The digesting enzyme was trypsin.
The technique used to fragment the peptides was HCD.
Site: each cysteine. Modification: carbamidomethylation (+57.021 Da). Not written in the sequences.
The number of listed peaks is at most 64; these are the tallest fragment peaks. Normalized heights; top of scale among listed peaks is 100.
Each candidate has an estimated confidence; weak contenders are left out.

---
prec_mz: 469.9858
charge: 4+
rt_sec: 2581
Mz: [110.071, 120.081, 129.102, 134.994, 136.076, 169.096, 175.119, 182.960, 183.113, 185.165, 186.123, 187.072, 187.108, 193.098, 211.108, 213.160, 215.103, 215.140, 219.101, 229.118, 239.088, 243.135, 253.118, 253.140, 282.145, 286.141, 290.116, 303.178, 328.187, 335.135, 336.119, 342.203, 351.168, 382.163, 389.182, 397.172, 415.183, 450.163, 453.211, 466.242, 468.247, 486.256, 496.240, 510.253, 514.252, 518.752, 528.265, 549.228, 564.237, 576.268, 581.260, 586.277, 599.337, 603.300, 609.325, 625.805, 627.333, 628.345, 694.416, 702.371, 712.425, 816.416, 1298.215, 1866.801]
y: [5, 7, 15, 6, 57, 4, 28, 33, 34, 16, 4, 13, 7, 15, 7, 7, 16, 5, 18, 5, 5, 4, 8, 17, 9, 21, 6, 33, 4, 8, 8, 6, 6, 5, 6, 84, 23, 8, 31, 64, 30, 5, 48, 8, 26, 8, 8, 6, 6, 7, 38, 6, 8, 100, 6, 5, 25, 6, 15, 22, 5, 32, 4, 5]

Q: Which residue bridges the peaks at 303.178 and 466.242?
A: The residue matching the gap of 163.064 is tyrosine (Y), residue mass 163.063.

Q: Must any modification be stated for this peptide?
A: No, none.

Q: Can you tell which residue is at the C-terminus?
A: Arginine, symbol R.

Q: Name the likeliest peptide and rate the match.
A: EVADVLVDGYNVHYGAR (0.99)

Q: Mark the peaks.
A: 110.071 [Imm-H], 136.076 [Imm-Y], 175.119 [y1], 185.165 [internal VL-CO], 187.072 [internal AD], 187.108 [internal DV-CO], 211.108 [b2-H2O], 213.160 [internal VL], 215.103 [internal DV], 229.118 [b2], 282.145 [b3-H2O], 286.141 [internal VAD], 303.178 [y3], 328.187 [internal DVL], 335.135 [internal GYN], 336.119 [internal DGY], 397.172 [b4-H2O], 415.183 [b4], 450.163 [internal DGYN], 466.242 [y4], 486.256 [a5], 496.240 [b5-H2O], 514.252 [b5], 518.752 [y9++], 576.268 [y10++], 586.277 [y5-NH3], 599.337 [a6], 603.300 [y5], 609.325 [b6-H2O], 625.805 [y11++], 627.333 [b6], 702.371 [y6], 816.416 [y7]

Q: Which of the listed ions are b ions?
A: b2, b4, b5 and b6.